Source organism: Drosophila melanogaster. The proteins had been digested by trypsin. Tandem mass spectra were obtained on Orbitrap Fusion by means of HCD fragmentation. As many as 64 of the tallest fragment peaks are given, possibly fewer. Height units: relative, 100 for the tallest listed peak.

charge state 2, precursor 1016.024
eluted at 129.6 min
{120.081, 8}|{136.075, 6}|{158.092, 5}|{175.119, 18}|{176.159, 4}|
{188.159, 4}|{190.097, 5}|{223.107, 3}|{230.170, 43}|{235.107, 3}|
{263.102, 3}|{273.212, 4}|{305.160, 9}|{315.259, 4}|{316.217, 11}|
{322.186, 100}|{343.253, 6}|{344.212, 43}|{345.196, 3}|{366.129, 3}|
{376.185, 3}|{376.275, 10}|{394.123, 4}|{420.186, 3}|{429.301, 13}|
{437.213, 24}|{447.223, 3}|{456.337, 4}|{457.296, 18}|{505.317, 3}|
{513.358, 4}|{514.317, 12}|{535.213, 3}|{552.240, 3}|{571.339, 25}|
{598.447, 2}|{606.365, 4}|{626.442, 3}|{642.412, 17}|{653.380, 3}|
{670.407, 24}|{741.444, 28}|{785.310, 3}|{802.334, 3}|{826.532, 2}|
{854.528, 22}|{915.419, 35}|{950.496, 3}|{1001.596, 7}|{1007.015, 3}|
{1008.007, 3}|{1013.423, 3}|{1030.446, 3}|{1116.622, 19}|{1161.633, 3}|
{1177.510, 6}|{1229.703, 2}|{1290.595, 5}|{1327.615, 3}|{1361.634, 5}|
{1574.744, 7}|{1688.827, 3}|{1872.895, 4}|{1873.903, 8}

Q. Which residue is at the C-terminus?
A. Arginine, i.e. R.

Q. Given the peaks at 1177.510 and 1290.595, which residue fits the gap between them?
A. Here the gap is 113.085, a match for leucine or isoleucine (L/I) with its residue mass of 113.084.

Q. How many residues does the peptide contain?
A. Residue count: 16.

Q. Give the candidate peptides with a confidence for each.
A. [+229.1629]-NLGGVALFDLSYDDFR
Certainty: firm

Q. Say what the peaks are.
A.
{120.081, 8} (immonium F)|{136.075, 6} (immonium Y)|{158.092, 5} (y1-NH3)|{175.119, 18} (y1)|{176.159, 4} (unassigned)|
{188.159, 4} (unassigned)|{190.097, 5} (unassigned)|{223.107, 3} (unassigned)|{230.170, 43} (cleaved tag)|{235.107, 3} (int FD-CO)|
{263.102, 3} (int FD)|{273.212, 4} (unassigned)|{305.160, 9} (y2-NH3)|{315.259, 4} (unassigned)|{316.217, 11} (a1)|
{322.186, 100} (y2)|{343.253, 6} (unassigned)|{344.212, 43} (b1)|{345.196, 3} (unassigned)|{366.129, 3} (int SYD)|
{376.185, 3} (int LFD)|{376.275, 10} (unassigned)|{394.123, 4} (int YDD)|{420.186, 3} (y3-NH3)|{429.301, 13} (a2)|
{437.213, 24} (y3)|{447.223, 3} (int ALFD)|{456.337, 4} (unassigned)|{457.296, 18} (b2)|{505.317, 3} (unassigned)|
{513.358, 4} (unassigned)|{514.317, 12} (b3)|{535.213, 3} (y4-NH3)|{552.240, 3} (y4)|{571.339, 25} (b4)|
{598.447, 2} (unassigned)|{606.365, 4} (unassigned)|{626.442, 3} (unassigned)|{642.412, 17} (a5)|{653.380, 3} (b5-NH3)|
{670.407, 24} (b5)|{741.444, 28} (b6)|{785.310, 3} (y6-NH3)|{802.334, 3} (y6)|{826.532, 2} (a7)|
{854.528, 22} (b7)|{915.419, 35} (y7)|{950.496, 3} (unassigned)|{1001.596, 7} (b8)|{1007.015, 3} (precursor-H2O++)|
{1008.007, 3} (unassigned)|{1013.423, 3} (y8-NH3)|{1030.446, 3} (y8)|{1116.622, 19} (b9)|{1161.633, 3} (unassigned)|
{1177.510, 6} (y9)|{1229.703, 2} (b10)|{1290.595, 5} (y10)|{1327.615, 3} (unassigned)|{1361.634, 5} (y11)|
{1574.744, 7} (y14)|{1688.827, 3} (unassigned)|{1872.895, 4} (unassigned)|{1873.903, 8} (unassigned)

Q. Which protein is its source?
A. Chitinase-like protein Idgf2 (Idgf2, Q9V3D4), residues 407 to 422; the same sequence is also encoded elsewhere (other genes: 1).